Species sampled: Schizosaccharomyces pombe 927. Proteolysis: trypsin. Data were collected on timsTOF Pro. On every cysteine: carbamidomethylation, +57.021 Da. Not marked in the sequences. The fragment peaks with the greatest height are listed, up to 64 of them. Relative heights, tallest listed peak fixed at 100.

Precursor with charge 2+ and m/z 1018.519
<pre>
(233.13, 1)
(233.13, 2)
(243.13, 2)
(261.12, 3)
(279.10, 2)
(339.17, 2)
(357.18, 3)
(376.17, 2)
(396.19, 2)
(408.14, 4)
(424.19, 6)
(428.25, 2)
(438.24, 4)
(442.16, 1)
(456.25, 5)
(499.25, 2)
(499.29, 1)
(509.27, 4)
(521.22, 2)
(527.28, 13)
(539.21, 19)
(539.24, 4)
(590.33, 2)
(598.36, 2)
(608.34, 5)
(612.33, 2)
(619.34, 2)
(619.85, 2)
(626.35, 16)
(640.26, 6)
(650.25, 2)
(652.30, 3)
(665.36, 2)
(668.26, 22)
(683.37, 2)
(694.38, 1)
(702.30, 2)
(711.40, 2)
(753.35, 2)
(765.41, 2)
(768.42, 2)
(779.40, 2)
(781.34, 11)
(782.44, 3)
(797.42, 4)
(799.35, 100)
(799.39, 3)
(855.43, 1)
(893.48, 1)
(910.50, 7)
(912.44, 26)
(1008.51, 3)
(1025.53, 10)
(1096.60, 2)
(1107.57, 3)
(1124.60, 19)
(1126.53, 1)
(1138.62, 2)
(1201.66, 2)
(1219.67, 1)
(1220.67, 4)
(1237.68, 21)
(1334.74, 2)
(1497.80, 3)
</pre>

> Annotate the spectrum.
y3+ +DEL 376.17 | y4+ +Y 539.24 | y5+ +Y 702.30 | y6+ +P 799.35 | y7+ +L 912.44 | y9+ +DV 1126.53 | b4+ 357.18 | b5+ +V 456.25 | b6+ +A 527.28 | b7+ +V 626.35 | b8+ +G 683.37 | b9+ +N 797.42 | b10+ +L 910.50 | b11+ +D 1025.53 | b12+ +V 1124.60 | b13+ +L 1237.68 | b14+ +P 1334.74 | b15+ +Y 1497.80 | y2-H2O+ 243.13 | y4-H2O+ 521.22 | y6-H2O+ 781.34 | b4-H2O+ 339.17 | b5-H2O+ 438.24 | b6-H2O+ 509.27 | b7-H2O+ 608.34 | b8-H2O+ 665.36 | b9-H2O+ 779.40 | b10-NH3+ 893.48 | b11-NH3+ 1008.51 | b12-NH3+ 1107.57 | b13-H2O+ 1219.67 | a5+ 428.25 | a6+ 499.29 | a7+ 598.36 | a12+ 1096.60 | internal-PY 261.12 | internal-YD 279.10 | internal-YDE 408.14 | internal-PYY 424.19 | internal-YYD 442.16 | internal-PYYD 539.21 | internal-PYYDE 668.26

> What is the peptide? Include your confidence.
#1 PASTVAVGNLDVLPYYDEL (prob. 0.99)

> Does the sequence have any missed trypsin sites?
Missed sites: 0.

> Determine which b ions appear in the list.
b4, b5, b6, b7, b8, b9, b10, b11, b12, b13, b14 and b15.

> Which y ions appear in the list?
y3, y4, y5, y6, y7 and y9.

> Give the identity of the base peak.
mz=799.35; ion=y6+; description=the last 6 residues (PYYDEL), charge 1+